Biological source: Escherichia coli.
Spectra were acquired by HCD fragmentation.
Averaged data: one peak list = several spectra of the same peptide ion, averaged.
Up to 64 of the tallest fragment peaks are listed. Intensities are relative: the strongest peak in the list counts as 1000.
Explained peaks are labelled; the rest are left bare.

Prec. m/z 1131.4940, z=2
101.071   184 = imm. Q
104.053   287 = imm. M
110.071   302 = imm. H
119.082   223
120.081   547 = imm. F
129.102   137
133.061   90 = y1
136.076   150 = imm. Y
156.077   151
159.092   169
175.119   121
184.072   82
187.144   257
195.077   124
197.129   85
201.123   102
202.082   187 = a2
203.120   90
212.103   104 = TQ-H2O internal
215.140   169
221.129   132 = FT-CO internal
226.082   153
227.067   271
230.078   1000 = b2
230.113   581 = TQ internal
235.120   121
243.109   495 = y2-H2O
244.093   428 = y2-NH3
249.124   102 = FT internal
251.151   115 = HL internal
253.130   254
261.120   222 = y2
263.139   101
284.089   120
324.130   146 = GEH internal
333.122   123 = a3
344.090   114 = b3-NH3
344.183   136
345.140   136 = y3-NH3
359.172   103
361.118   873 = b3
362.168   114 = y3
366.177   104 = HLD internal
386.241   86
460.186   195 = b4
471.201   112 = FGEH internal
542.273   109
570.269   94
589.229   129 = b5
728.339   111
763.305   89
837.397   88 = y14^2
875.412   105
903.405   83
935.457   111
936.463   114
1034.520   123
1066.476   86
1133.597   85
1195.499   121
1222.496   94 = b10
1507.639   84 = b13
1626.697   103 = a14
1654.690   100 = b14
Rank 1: NDMVEYFGEHLDGFVFTQN - 99%
Elemental formula: C102H140N24O33S | Protein's organism: Escherichia coli